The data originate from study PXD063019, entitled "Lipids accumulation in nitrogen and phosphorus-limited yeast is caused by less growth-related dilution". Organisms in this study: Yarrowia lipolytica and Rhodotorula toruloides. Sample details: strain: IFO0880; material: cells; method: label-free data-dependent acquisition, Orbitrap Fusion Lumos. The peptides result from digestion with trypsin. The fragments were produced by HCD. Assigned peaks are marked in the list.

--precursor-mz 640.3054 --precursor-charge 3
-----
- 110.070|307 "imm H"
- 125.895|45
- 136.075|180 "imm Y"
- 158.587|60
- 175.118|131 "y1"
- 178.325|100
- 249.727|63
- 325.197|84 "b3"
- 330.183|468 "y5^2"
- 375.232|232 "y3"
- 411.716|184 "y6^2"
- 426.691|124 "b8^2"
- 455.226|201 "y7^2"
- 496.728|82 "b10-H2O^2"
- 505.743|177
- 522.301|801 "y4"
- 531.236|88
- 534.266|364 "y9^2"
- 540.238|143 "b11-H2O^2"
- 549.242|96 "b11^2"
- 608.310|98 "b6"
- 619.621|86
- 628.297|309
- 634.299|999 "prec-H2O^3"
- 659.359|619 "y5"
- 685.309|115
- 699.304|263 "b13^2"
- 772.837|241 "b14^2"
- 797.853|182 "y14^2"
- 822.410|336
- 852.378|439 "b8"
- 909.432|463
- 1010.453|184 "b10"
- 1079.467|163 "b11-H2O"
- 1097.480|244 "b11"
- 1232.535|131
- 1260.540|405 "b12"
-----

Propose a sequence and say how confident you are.
APRPGEEN[Deamidated]GTSYHFVTR
Match probability: 0.99

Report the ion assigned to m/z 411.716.
It is y6^2 at m/z 411.716: the last 6 residues (YHFVTR), charge 2+.

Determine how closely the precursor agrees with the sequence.
Referenced to the computed m/z of 640.3063, the error is -1.3 ppm.